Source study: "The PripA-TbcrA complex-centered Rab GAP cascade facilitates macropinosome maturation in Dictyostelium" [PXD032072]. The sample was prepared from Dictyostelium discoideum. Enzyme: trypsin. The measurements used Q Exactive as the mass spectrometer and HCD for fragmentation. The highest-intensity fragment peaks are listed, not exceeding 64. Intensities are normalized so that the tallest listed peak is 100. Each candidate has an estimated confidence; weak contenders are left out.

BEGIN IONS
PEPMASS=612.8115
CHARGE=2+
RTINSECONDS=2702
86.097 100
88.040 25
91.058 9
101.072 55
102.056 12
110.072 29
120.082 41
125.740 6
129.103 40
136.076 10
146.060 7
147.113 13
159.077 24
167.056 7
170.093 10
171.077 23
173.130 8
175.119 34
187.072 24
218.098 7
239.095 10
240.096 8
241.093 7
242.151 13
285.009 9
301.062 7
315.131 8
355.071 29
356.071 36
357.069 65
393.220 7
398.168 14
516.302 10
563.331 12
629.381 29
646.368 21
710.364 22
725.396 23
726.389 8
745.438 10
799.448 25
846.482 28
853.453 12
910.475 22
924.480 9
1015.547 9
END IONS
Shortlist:
#1 DAQTVM[+15.9949]GLFAR | 99%
Modified residues: oxidation on M6 | Monoisotopic mass: 1223.5969 Da | Explained intensity: 48% | Cleavages seen: 6 of 10 | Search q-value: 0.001 | Protein match: VWFA domain-containing protein (DDB_G0289397, Q54HK5) | Location: 271-281 | Taxon: Dictyostelium discoideum | Neutral mass: 1223.608 Da | Residues whose order the peaks leave open: D1-A2, T4-V5, G7-L8, F9-A10
Fragment matches:
* 86.097 = L/I immonium
* 88.040 = a1
* 101.072 = Q immonium
* 120.082 = F immonium
* 159.077 = a2
* 175.119 = y1
* 187.072 = b2
* 315.131 = b3
* 393.220 = y3
* 398.168 = b4-H2O
* 563.331 = y5
* 646.368 = y6-CH4SO
* 710.364 = y6
* 745.438 = y7-CH4SO
* 846.482 = y8-CH4SO
* 910.475 = y8